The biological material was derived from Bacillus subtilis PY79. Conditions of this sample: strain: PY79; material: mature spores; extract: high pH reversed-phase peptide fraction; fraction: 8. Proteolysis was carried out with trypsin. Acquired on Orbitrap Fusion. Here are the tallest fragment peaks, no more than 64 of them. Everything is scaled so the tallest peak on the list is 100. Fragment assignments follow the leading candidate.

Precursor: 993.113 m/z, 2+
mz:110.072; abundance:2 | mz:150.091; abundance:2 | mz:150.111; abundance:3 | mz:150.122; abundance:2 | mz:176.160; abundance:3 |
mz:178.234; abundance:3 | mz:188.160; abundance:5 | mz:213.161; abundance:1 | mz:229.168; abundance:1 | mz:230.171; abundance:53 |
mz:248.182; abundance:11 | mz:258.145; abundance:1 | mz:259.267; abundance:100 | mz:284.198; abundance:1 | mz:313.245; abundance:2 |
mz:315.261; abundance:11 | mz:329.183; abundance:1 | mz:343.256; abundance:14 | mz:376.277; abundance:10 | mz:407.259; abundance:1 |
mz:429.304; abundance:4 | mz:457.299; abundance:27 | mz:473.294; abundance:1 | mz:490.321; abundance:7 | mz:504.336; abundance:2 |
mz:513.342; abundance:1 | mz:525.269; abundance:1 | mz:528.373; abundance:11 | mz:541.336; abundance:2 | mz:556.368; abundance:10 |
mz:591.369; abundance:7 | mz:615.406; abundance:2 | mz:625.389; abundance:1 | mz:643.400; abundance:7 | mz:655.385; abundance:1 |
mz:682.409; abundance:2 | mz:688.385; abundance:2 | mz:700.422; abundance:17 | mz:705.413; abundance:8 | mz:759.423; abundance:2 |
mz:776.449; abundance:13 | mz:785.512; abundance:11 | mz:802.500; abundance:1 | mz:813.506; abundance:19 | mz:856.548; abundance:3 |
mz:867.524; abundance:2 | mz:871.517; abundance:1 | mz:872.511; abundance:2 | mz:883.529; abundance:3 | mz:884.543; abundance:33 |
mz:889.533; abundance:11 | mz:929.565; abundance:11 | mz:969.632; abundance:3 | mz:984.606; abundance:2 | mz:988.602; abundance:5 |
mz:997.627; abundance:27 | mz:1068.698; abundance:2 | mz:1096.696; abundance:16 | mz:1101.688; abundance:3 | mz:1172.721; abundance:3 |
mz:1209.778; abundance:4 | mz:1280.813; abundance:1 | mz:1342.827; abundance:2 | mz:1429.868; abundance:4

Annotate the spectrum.
- 376.277: y_1
- 490.321: y_2
- 591.369: y_3
- 705.413: y_4
- 776.449: y_5
- 889.533: y_6
- 988.602: y_7
- 1101.688: y_8
- 1172.721: y_9
- 1342.827: y_11
- 1429.868: y_12
- 343.256: b_1
- 457.299: b_2
- 556.368: b_3
- 643.400: b_4
- 700.422: b_5
- 813.506: b_6
- 884.543: b_7
- 997.627: b_8
- 1096.696: b_9
- 1209.778: b_10
- 1280.813: b_11
- 473.294: y_2-NH3
- 688.385: y_4-NH3
- 759.423: y_5-NH3
- 871.517: y_6-H2O
- 872.511: y_6-NH3
- 625.389: b_4-H2O
- 682.409: b_5-H2O
- 867.524: b_7-NH3
- 315.261: a_1
- 429.304: a_2
- 528.373: a_3
- 615.406: a_4
- 785.512: a_6
- 856.548: a_7
- 969.632: a_8
- 1068.698: a_9
- 984.606: precursor-NH3 2+
- 213.161: int(LV)
- 258.145: int(SGL)
- 284.198: int(ALV)
- 329.183: int(SGLA)
- 230.171: whole tag

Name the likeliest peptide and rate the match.
(tmt)-LNVSGLALVIANTNK(tmt)
Confidence: 99%